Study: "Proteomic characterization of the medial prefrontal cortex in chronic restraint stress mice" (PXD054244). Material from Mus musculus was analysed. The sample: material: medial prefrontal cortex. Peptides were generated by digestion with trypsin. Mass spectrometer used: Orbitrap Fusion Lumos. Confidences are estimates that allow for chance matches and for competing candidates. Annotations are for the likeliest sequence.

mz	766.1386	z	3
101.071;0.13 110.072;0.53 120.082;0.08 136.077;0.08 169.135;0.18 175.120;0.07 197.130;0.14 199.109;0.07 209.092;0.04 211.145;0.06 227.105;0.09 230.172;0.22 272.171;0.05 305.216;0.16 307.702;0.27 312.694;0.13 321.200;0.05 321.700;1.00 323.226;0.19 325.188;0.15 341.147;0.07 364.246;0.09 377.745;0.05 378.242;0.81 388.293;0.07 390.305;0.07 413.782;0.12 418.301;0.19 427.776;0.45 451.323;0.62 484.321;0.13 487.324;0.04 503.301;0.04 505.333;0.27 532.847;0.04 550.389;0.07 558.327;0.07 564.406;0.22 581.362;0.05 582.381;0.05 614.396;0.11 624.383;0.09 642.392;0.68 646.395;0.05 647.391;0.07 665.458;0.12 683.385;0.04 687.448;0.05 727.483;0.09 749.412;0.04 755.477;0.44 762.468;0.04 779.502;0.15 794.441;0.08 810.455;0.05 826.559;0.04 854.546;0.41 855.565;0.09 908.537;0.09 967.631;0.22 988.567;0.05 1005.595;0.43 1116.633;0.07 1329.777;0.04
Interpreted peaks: 451.323 y1 | 564.406 y2 | 665.458 y3 | 779.502 y4 | 908.537 y5 | 1005.595 y6 | 503.301 y6++ | 1329.777 y9 | 418.301 b1 | 505.333 b2 | 642.392 b3 | 321.700 b3++ | 755.477 b4 | 378.242 b4++ | 854.546 b5 | 427.776 b5++ | 967.631 b6 | 484.321 b6++ | 532.847 b7++ | 582.381 b8++ | 762.468 y4-NH3 | 988.567 y6-NH3 | 1116.633 y7-NH3 | 558.327 y7-H2O++ | 487.324 b2-H2O | 624.383 b3-H2O | 312.694 b3-H2O++ | 390.305 a1 | 614.396 a3 | 727.483 a4 | 169.135 internal-PV-CO | 197.130 internal-PV | 199.109 internal-PE-CO | 209.092 internal-PE-H2O | 211.145 internal-LP | 227.105 internal-PE | 325.188 internal-PVQ | 341.147 internal-PEN | 101.071 Imm-Q | 110.072 Imm-H | 305.216 tag ion
Potential peptides:
  [+304.2071]-ISHLVLPVQPENTLK[+304.2071]	0.99
Modified residues: a TMTpro tag on the N-terminus and a TMTpro tag on K15
Backbone bonds with an ion: 14 of 14
Protein's organism: Mus musculus